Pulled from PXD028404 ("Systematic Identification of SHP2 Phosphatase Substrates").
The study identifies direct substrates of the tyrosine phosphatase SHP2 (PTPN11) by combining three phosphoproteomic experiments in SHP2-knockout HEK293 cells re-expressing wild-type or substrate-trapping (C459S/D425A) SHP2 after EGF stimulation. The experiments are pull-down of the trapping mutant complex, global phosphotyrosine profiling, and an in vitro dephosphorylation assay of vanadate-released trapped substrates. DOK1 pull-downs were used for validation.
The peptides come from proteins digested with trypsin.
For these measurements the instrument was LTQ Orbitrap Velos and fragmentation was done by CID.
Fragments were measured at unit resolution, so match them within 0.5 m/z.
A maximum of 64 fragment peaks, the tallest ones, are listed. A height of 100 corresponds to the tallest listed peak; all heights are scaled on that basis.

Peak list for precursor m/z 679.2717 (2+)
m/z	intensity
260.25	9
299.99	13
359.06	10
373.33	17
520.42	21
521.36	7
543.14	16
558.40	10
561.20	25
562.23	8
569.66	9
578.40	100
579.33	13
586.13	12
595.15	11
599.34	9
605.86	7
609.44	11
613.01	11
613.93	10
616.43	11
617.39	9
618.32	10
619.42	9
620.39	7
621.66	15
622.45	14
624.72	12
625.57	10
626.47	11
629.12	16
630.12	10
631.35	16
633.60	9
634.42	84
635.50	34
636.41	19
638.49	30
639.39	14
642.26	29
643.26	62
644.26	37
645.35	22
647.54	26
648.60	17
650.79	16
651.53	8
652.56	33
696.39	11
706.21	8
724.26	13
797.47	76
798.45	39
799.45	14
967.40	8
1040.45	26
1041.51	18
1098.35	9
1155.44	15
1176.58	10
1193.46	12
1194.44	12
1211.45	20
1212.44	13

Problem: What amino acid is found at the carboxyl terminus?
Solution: K, lysine.

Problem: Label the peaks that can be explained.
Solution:
260.25  y2 +LK
373.33  y3 +L
520.42  y4 +M[+15.9949]
634.42  y5 +N
797.47  y6 +Y
1040.45  y7 +Y[+79.9663]
1155.44  y8 +D
578.40  y8²⁺
561.20  b4
724.26  b5 +Y
1098.35  b8 +NM[+15.9949]L
1211.45  b9 +L
543.14  b4-H2O
706.21  b5-H2O
967.40  b7-H2O
1193.46  b9-H2O
1194.44  b9-NH3
521.36  y4 iso1
562.23  b4 iso1
635.50  y5 iso1
798.45  y6 iso1
1041.51  y7 iso1
1212.44  b9 iso1

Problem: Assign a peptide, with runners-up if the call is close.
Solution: DSDY[+79.9663]YNM[+15.9949]LLK [99%]

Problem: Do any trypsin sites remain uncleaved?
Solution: None present.

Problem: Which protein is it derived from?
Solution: AP-2 complex subunit beta (AP2B1, P63010), residues 273 to 282.

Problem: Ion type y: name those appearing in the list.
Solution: y2, y3, y4, y5, y6, y7 and y8.